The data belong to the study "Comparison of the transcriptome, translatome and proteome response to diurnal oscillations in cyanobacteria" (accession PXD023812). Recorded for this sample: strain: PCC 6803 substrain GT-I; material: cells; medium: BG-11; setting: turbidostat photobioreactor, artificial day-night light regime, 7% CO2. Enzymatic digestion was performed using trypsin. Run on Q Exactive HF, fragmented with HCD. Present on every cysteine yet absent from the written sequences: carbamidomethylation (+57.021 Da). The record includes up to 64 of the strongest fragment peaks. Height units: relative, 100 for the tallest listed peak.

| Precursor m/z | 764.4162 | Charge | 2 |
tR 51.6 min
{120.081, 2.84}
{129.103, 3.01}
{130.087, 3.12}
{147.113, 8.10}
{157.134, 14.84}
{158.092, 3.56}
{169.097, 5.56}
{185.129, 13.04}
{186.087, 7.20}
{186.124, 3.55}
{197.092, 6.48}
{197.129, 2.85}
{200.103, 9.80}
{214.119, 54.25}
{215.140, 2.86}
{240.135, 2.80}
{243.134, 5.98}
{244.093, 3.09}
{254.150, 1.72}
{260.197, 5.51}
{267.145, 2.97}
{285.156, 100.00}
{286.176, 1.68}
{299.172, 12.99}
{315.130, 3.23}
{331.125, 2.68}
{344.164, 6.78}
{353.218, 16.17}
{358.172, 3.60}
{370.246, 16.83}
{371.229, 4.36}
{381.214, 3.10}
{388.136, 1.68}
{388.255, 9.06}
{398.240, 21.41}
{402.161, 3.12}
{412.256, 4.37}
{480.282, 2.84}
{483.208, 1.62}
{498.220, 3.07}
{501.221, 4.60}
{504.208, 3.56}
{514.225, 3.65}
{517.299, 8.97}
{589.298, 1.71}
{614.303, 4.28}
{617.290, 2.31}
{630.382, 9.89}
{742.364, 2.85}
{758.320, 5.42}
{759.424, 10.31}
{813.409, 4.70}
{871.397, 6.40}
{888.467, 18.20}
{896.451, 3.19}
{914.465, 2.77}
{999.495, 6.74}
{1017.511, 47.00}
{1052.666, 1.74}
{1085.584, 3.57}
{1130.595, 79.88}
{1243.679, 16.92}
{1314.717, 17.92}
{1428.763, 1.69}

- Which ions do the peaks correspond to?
  147.113 [y1 +K] | 260.197 [y2 +I] | 388.255 [y3 +Q] | 517.299 [y4 +E] | 630.382 [y5 +L] | 759.424 [y6 +E] | 888.467 [y7 +E] | 1017.511 [y8 +E] | 1130.595 [y9 +I] | 1243.679 [y10 +I] | 1314.717 [y11 +A] | 1428.763 [y12 +N] | 214.119 [b2 +VN] | 285.156 [b3 +A] | 398.240 [b4 +I] | 129.103 [y1-18] | 130.087 [y1-17] | 370.246 [y3-18] | 371.229 [y3-17] | 999.495 [y8-18] | 197.092 [b2-17] | 267.145 [b3-18] | 381.214 [b4-17] | 186.124 [a2] | 157.134 [internal-AI-28] | 158.092 [internal-NA-28] | 185.129 [internal-AI] | 186.087 [internal-NA] | 215.140 [internal-IE-28] | 243.134 [internal-IE] | 299.172 [internal-NAI] | 388.136 [internal-EEE] | 412.256 [internal-NAII] | 501.221 [internal-IEEE]

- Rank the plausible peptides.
  VNAIIEEELEQIK
Confidence: confident

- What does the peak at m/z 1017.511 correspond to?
  The m/z 1017.511 peak is y8, meaning the last 8 residues (EEELEQIK), charge 1+.

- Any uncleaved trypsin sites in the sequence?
  No site was missed.

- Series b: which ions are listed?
  b2, b3 and b4.

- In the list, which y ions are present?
  y1, y2, y3, y4, y5, y6, y7, y8, y9, y10, y11 and y12.